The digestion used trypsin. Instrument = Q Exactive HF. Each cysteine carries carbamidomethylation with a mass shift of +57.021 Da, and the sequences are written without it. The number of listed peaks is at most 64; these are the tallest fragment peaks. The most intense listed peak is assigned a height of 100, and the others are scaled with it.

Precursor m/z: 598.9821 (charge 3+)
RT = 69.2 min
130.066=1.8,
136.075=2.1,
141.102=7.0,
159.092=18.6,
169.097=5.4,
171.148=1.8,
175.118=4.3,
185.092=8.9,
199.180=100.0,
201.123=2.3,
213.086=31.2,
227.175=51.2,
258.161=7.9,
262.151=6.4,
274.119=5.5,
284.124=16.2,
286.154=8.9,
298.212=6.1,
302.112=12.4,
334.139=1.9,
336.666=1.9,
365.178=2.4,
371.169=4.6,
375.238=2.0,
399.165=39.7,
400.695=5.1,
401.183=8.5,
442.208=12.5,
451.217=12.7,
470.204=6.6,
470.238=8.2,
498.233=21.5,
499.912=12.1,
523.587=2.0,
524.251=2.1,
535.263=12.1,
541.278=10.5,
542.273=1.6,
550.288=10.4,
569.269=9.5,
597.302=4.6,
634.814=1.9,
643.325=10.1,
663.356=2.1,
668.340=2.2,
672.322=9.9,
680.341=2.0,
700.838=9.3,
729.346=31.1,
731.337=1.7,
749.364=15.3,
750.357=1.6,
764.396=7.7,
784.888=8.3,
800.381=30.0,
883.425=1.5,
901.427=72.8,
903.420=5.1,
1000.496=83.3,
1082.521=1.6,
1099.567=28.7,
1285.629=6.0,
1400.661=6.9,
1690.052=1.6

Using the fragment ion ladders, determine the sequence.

A neutral mass of 1793.924 Da follows from the precursor at m/z 598.9821 with charge 3+.

y series, read from the C-terminus, beginning at water plus a proton (19.018):
y1 175.118: +156.100 = R
y2 262.151: +87.033 = S
y3 375.238: +113.087 = L/I
y4 535.263: +160.025 = C(+57.02)
y5 672.322: +137.059 = H
y6 729.346: +57.024 = G
y7 800.381: +71.035 = A
y8 901.427: +101.046 = T
y9 1000.496: +99.069 = V
y10 1099.567: +99.071 = V
y11 1285.629: +186.062 = W
y12 1400.661: +115.032 = D
From the final y ion to the full peptide (MH+): 394.27 = a gap, left open

The b ions, taken from the N-terminus, build up from a proton (1.007):
b2 227.175: +226.168 = tentatively L/I + L/I
b3 298.212: +71.037 = A

Between the cleavages of b 298.212 and y 1400.661, by the precursor mass: 97.07 = P

The steps fix {226.168}APDWVVTAGHCLSR, where a mass stands for residues that they leave open. Mass does not tell L from I, so L stands for either.

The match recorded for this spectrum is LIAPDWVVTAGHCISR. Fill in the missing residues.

- LI: calculated 226.168, observed 226.168
The whole peptide comes to 1793.925 Da, against 1793.924 measured.

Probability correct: 99%
Annotated peaks: [(199.180, "a2"), (1000.496, "y9"), (901.427, "y8"), (227.175, "b2"), (399.165, "int(PDW)"), (213.086, "int(PD)"), (729.346, "y6"), (800.381, "y7"), (1099.567, "y10"), (498.233, "int(PDWV)"), (159.092, "W immonium"), (284.124, "int(APD)"), (749.364, "y13^2"), (451.217, "y8^2"), (442.208, "y8-H2O^2"), (302.112, "int(DW)"), (535.263, "y4"), (499.912, "y13^3"), (541.278, "y10-H2O^2"), (550.288, "y10^2"), (643.325, "y11^2"), (672.322, "y5"), (700.838, "y12^2"), (286.154, "int(WV)"), (185.092, "int(PD-CO)"), (401.183, "int(DWV)"), (784.888, "y14^2"), (258.161, "int(WV-CO)"), (141.102, "int(AP-CO)"), (1400.661, "y12"), (470.204, "int(APDW)"), (262.151, "y2"), (298.212, "b3"), (1285.629, "y11"), (274.119, "int(DW-CO)"), (169.097, "int(AP)"), (400.695, "y7^2"), (597.302, "int(PDWVV)"), (175.118, "y1"), (365.178, "y6^2"), (201.123, "int(VT)"), (375.238, "y3"), (336.666, "y5^2"), (634.814, "y11-NH3^2"), (883.425, "y8-H2O")]